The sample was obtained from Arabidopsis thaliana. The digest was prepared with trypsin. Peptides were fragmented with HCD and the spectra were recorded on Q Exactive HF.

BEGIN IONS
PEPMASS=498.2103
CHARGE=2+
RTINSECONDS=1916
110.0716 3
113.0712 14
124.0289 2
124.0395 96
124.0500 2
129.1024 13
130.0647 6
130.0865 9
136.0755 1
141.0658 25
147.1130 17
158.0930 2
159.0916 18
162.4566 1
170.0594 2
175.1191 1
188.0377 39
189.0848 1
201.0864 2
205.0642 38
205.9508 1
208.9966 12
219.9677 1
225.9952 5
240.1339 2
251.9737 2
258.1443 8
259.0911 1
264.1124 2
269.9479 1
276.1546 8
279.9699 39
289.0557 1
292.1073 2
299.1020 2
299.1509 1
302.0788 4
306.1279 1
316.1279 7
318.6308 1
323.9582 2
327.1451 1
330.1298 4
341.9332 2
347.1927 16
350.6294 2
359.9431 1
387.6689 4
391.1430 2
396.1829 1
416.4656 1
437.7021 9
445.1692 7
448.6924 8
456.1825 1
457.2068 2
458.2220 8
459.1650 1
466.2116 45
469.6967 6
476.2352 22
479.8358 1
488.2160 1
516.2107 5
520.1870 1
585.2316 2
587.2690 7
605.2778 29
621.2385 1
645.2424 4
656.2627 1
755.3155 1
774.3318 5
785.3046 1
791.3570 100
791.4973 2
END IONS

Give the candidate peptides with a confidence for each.
#1 GM(+15.99)WEEAEK | 0.99

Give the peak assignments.
129.1024	y1-H2O
130.0865	y1-NH3
141.0658	b2-CH4SO
147.1130	y1
159.0916	Imm-W
201.0864	internal EA
205.0642	b2
258.1443	y2-H2O
259.0911	internal EE
276.1546	y2
316.1279	internal WE
327.1451	b3-CH4SO
330.1298	internal EEA
347.1927	y3
387.6689	y6-NH3++
391.1430	b3
396.1829	y6++
437.7021	y7-CH4SO++
445.1692	internal WEE
458.2220	y4-H2O
466.2116	precursor-CH4SO++
469.6967	y7++
476.2352	y4
516.2107	internal WEEA
520.1870	b4
585.2316	b5-CH4SO
587.2690	y5-H2O
605.2778	y5
656.2627	b6-CH4SO
774.3318	y6-NH3
785.3046	b7-CH4SO
791.3570	y6

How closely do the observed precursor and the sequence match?
The mass error is -0.6 ppm, as the calculated m/z is 498.2106.

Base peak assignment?
The peak at m/z 791.3570 is y6: the last 6 residues (WEEAEK), charge 1+.

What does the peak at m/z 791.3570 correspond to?
m/z 791.3570, ion y6, the last 6 residues (WEEAEK), charge 1+.